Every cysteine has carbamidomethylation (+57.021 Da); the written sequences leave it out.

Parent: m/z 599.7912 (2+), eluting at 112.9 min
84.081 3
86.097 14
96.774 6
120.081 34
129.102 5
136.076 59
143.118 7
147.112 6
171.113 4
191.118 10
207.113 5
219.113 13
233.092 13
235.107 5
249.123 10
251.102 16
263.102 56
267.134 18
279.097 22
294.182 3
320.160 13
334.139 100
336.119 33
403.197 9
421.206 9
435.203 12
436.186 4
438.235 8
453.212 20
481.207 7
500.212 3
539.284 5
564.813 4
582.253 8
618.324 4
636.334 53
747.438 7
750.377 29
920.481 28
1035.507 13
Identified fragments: 147.112 y1, 294.182 y2, 438.235 y4, 539.284 y5, 636.334 y6, 750.377 y7, 920.481 y9, 1035.507 y10, 279.097 b2, 336.119 b3, 129.102 y1-H2O, 421.206 y4-NH3, 618.324 y6-H2O, 251.102 a2, 143.118 int. GL-CO, 171.113 int. GL, 207.113 int. SF-CO, 235.107 int. SF, 84.081 imm(K-NH3), 86.097 imm(L/I), 120.081 imm(F), 136.076 imm(Y)
Possible peptides:
* YDGLNPTGSFK | high
PTMs: none
Calculated mass: 1197.5666 Da
Precursor error: +1.0 ppm
Cleavages seen: 9 of 10
Order not fixed by the main ion series: G8-S9

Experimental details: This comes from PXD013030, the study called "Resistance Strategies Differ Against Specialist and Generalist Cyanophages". Sample conditions: organism: Synechococcus; treatment: cyanophage infection. Proteins were cut into peptides with trypsin. How were the spectra acquired? On Q Exactive, using HCD.